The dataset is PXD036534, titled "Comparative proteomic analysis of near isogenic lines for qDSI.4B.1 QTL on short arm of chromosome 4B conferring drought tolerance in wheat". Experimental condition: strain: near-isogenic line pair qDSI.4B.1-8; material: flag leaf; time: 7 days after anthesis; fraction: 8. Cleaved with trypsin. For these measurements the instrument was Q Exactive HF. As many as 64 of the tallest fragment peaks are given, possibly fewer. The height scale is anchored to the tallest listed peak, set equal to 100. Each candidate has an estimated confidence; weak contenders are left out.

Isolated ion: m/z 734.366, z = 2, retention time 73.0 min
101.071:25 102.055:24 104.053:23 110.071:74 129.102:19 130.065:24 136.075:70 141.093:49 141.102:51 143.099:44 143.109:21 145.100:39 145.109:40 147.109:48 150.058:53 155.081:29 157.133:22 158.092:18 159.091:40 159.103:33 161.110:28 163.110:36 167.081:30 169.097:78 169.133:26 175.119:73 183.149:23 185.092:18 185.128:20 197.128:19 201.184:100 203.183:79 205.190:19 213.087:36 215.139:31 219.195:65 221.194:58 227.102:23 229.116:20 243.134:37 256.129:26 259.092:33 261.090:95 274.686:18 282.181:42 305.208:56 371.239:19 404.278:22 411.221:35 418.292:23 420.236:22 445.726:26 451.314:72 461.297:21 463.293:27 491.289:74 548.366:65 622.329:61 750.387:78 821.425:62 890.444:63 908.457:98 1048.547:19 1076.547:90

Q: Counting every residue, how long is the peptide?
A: Length: 10 residues.

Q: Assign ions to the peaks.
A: Imm-Q at 101.071, Imm-E at 102.055, Imm-M at 104.053, y1 at 150.058, Imm-W at 159.091, internal ASP at 256.129, y2-H2O at 261.090, internal PAL at 282.181, internal PALE at 411.221, a1 at 463.293, b1 at 491.289, b2 at 622.329, b3 at 750.387, b4 at 821.425, b5-H2O at 890.444, b5 at 908.457, a7 at 1048.547, b7 at 1076.547

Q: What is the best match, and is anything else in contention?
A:
  [iTRAQ8plex]-WMQASPALEM [99%]

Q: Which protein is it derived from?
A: Agenet domain-containing protein (LOC123110296, A0A3B5YSX9), residues 435 to 444 (not unique: other genes encoding it, 1).

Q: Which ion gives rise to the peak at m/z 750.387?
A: Ion b3 is the peak at m/z 750.387: the first 3 residues (WMQ), charge 1+.

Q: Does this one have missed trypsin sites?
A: None present.